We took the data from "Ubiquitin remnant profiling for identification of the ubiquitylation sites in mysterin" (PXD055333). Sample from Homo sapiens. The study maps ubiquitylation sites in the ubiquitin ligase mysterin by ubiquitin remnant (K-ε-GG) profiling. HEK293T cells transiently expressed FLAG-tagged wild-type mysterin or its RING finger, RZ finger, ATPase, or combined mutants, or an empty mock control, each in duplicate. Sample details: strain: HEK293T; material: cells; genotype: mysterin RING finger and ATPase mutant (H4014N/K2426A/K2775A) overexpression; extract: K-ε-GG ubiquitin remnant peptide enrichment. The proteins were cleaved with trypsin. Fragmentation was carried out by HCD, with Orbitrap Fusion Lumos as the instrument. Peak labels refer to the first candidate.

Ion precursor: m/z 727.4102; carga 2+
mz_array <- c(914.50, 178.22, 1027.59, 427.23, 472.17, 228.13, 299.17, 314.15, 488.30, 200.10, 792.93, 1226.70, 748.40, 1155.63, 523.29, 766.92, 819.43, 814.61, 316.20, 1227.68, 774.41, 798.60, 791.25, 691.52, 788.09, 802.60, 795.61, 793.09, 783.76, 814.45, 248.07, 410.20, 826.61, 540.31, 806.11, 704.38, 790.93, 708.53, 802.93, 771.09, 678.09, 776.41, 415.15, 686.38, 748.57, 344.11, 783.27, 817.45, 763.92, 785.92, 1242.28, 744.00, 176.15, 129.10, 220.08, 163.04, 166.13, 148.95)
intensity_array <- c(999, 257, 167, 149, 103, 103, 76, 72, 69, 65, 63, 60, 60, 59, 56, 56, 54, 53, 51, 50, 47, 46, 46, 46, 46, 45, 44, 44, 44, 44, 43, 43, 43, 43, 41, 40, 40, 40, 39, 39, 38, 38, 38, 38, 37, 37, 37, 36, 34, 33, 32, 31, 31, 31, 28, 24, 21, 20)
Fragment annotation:
488.30 → y(3)+
704.38 → y(5)+
817.45 → y(6)+
914.50 → y(7)+
1027.59 → y(8)+
1155.63 → y(9)+
1226.70 → y(10)+
228.13 → b(2)+
299.17 → b(3)+
427.23 → b(4)+
540.31 → b(5)+
410.20 → b(4)-NH3+
523.29 → b(5)-NH3+
200.10 → internal AQ
314.15 → internal NAQ
Candidate: INAQLPLTDK[GG]AR, probability 99%
Modified residues: a diglycine remnant of ubiquitin on K10
Formula: C62H108N20O20
Error: +0.7 ppm
Protein: Dephospho-CoA kinase domain-containing protein (DCAKD, Q8WVC6)
Organism: Homo sapiens
Order not fixed by the main ion series: I1-N2, T8-D9, K10-R12